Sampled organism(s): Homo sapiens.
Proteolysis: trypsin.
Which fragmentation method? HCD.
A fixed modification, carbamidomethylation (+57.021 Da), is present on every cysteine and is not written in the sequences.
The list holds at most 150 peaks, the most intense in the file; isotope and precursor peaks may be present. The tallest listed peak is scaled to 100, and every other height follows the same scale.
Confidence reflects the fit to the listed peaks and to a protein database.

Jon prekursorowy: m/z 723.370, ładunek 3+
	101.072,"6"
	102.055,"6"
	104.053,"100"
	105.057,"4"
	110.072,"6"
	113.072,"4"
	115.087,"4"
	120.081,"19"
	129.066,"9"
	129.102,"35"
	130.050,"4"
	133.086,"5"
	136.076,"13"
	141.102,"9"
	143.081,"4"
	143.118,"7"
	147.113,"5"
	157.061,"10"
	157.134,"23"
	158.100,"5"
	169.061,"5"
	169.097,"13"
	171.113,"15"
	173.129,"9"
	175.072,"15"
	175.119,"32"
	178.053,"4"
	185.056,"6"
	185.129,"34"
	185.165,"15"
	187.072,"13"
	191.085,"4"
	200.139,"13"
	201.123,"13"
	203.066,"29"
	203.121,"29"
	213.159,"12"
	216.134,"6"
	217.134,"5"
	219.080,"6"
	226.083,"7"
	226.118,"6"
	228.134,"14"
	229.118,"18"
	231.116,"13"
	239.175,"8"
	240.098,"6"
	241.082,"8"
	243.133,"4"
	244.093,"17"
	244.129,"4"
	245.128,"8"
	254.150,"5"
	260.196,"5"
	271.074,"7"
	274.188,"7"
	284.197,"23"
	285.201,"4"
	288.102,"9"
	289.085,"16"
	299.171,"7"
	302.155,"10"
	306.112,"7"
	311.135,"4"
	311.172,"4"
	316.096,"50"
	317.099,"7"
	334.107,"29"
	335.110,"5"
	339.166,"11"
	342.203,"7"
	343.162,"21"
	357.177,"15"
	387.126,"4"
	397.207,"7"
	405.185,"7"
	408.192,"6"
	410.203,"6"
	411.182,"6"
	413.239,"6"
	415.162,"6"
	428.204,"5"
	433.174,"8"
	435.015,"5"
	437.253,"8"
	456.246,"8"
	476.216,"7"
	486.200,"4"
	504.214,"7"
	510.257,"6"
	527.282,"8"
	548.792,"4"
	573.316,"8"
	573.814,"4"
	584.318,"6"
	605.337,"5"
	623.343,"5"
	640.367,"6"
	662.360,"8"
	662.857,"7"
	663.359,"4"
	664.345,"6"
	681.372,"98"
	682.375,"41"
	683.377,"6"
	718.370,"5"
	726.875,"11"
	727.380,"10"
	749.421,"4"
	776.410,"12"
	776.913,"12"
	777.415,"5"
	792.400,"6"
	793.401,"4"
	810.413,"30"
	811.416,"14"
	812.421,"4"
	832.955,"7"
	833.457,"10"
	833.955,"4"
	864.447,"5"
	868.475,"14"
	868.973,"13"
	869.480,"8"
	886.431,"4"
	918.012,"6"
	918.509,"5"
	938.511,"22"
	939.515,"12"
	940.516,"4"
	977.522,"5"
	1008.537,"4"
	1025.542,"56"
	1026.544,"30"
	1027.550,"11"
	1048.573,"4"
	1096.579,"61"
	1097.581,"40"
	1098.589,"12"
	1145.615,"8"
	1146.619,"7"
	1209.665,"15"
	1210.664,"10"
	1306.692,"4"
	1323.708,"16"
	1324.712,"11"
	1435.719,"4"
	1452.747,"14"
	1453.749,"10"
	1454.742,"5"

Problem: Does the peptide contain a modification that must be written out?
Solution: Yes. On the peptide: deamidation on N1.

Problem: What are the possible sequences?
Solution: N(deam)SMVALVENLASKEPFYVR
Confidence: strong

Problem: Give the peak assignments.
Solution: 104.05 [immonium M], 681.37 [y5], 1096.58 [y9], 1025.54 [y8], 316.10 [b3-H2O], 682.38 [y5 M+1], 1097.58 [y9 M+1], 185.13 [int(AL)], 175.12 [y1], 810.41 [y6], 1026.54 [y8 M+1], 203.07 [b2], 203.12 [int(MV-CO)], 334.11 [b3], 157.13 [int(AL-CO)], 284.20 [int(VAL)], 938.51 [y7], 343.16 [int(VEN)], 120.08 [immonium F], 229.12 [int(VE)], 244.09 [int(EN)], 1323.71 [y11], 1209.67 [y10], 357.18 [int(ENL)], 175.07 [a2], 185.17 [int(LV-CO)], 171.11 [int(VA)], 868.48 [y15(2+)], 228.13 [int(NL)], 1452.75 [y12], 811.42 [y6 M+1], 868.97 [y15(2+) M+1], 201.12 [int(VE-CO)], 136.08 [immonium Y], 231.12 [int(MV)], 200.14 [int(NL-CO)], 776.91 [y13(2+) M+1], 776.41 [y13(2+)], 1098.59 [y9 M+2], 939.52 [y7 M+1], 213.16 [int(LV)], 1324.71 [y11 M+1], 726.88 [y12(2+)], 339.17 [int(ENL-H2O)], 1027.55 [y8 M+2], 1453.75 [y12 M+1], 302.16 [int(MVA)], 727.38 [y12(2+) M+1], 833.46 [y14(2+) M+1], 1210.66 [y10 M+1], 456.25 [int(LVEN)], 245.13 [int(PF)], 433.17 [b4], 662.36 [y11(2+)], 437.25 [y3], 869.48 [y15(2+) M+2], 342.20 [int(LVE)], 317.10 [b3-H2O M+1], 226.08 [int(EN-H2O)], 306.11 [a3], 832.96 [y14(2+)], 504.21 [b5], 274.19 [y2], 299.17 [int(NLA)], 662.86 [y11(2+) M+1], 143.12 [int(VA-CO)], 476.22 [a5], 413.24 [int(ALVE)], 102.06 [immonium E], 408.19 [int(PFY)], 584.32 [y4], 683.38 [y5 M+2], 185.06 [b2-H2O], 664.35 [y5-NH3], 219.08 [int(SM)], 918.01 [y16(2+)], 792.40 [y6-H2O], 216.13 [int(SK)], 415.16 [b4-H2O], 718.37 [y12-NH3(2+)], 918.51 [y16(2+) M+1], 777.42 [y13(2+) M+2], 217.13 [int(PF-CO)], 335.11 [b3 M+1], 1454.74 [y12 M+2], 605.34 [y10(2+)], 940.52 [y7 M+2], 812.42 [y6 M+2], 548.79 [y9(2+)], 285.20 [int(VAL) M+1], 833.96 [y14(2+) M+2], 1435.72 [y12-NH3], 486.20 [b5-H2O], 191.09 [int(SM-CO)], 793.40 [y6-H2O M+1], 1306.69 [y11-NH3], 105.06 [immonium M M+1], 663.36 [y11(2+) M+2]

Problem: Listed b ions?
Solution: b2, b3, b4 and b5.

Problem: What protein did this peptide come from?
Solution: Unconventional myosin-Ig (MYO1G, B0I1T2), residues 582 to 600.